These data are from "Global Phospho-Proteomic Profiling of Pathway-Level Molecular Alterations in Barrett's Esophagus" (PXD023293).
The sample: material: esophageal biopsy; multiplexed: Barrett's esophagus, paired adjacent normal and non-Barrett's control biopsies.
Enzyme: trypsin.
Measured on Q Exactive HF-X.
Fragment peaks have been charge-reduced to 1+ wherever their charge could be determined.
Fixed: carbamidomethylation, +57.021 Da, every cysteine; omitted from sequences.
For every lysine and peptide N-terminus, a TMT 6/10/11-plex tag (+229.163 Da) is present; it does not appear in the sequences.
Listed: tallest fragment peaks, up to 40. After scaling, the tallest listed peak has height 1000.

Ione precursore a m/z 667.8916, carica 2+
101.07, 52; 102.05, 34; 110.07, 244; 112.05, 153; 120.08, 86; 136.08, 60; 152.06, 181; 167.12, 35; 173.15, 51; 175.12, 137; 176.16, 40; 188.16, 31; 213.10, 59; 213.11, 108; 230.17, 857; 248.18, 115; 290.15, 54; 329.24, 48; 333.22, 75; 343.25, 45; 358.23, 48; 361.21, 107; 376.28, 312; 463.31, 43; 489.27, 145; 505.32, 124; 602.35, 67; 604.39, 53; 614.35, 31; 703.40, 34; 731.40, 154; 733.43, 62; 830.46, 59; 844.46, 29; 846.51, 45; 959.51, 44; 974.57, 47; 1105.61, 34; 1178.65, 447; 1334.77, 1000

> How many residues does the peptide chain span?
Residues: 7.

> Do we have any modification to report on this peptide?
The answer is no.

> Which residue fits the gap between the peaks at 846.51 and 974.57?
The peaks are 128.06 apart, matching glutamine (Q) with residue mass 128.06.

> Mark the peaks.
y1 +K (376.28); y2 +E (505.32); y3 +V (604.39); y4 +E (733.43); y5 +L (846.51); y6 +Q (974.57); b1 +M (361.21); b2 +Q (489.27); b3 +L (602.35); b4 +E (731.40); b5 +V (830.46); b6 +E (959.51); a1 (333.22); a4 (703.40); precursor (1334.77); Imm-Q (101.07); Imm-E (102.05); whole tag (230.17)

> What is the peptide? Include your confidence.
MQLEVEK (prob. 99%)

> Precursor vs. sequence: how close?
The calculated value is m/z 667.8913, and the resulting error is +0.4 ppm.

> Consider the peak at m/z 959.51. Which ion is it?
What appears at m/z 959.51 is b6, namely the first 6 residues (MQLEVE), charge 1+.

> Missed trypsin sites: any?
There are none.

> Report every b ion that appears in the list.
b1, b2, b3, b4, b5 and b6.